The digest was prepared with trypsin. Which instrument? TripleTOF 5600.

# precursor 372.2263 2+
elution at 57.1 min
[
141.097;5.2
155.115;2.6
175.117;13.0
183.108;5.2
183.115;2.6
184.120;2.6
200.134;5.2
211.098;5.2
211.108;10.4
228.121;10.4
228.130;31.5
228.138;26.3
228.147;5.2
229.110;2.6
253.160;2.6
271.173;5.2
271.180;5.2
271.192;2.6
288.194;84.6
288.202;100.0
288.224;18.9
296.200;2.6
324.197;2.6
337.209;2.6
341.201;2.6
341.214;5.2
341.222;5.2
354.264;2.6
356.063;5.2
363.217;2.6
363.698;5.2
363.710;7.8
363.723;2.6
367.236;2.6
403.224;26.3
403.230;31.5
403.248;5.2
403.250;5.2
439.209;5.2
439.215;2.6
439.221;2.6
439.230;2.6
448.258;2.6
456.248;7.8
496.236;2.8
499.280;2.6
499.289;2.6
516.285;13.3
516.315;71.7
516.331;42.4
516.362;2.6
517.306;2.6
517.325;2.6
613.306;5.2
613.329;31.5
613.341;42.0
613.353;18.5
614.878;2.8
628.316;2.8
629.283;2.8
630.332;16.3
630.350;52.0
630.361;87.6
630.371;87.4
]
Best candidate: LGGIDLR, fairly high, 90%
PTMs: none
Molecular formula: C32H58N10O10
Theoretical neutral mass: 742.4337 Da
Intensity explained: 41%
What each peak is: 175.117 y1 | 228.130 b3 | 271.173 y2-NH3 | 288.202 y2 | 341.222 b4 | 363.217 precursor-H2O^2 | 363.710 precursor-NH3^2 | 403.230 y3 | 456.248 b5 | 499.289 y4-NH3 | 516.315 y4 | 613.329 y6-NH3 | 630.361 y6